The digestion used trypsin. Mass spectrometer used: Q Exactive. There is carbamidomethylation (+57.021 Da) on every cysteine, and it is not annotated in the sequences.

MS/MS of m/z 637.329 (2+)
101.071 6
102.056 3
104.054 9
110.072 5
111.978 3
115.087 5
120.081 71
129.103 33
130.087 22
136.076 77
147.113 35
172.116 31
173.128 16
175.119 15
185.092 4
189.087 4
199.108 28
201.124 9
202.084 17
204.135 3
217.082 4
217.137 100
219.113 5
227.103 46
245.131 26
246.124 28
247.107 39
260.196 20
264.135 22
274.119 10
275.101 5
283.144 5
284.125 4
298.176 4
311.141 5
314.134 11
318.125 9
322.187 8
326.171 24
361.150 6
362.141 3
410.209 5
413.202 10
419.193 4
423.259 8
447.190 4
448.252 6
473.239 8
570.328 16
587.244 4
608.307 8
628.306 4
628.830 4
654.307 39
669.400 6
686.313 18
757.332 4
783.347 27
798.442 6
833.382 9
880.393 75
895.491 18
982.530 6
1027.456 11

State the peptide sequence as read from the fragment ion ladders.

The neutral mass calculated from the precursor m/z 637.329 and charge 2+ is 1272.643 Da.

Here is the y series, read from the C-terminus and starting from water plus a proton (19.018):
y1 147.113: +128.095 = K
y2 260.196: +113.083 = L/I
y3 423.259: +163.063 = Y
y4 570.328: +147.069 = F
y5 669.400: +99.072 = V
y6 798.442: +129.042 = E
y7 895.491: +97.049 = P
y8 982.530: +87.039 = S
Gap between the last y ion and the whole peptide (MH+): 291.12 = a gap that fits Q + Y (order open)

The steps fix [gap 291.12]SPEVFYLK, where a mass stands for residues that they leave open. I and L are not distinguished.

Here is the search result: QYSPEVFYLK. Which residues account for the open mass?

291.12: QY, 291.122 by calculation
The peptide's calculated mass is 1272.639 Da.

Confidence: 99%
Peak labels:
136.076	Imm-Y
120.081	Imm-F
147.113	y1
129.103	y1-H2O
326.171	PEV internal
130.087	y1-NH3
264.135	a2
260.196	y2
686.313	b6-H2O
895.491	y7
570.328	y4
314.134	SPE internal
274.119	b2-H2O
413.202	SPEV internal
833.382	b7-H2O
473.239	PEVF internal
423.259	y3
101.071	a1
448.252	y7^2+
669.400	y5
361.150	b3-H2O
982.530	y8
798.442	y6
275.101	b2-NH3
410.209	VFY internal
587.244	b5-H2O
102.056	Imm-E
362.141	b3-NH3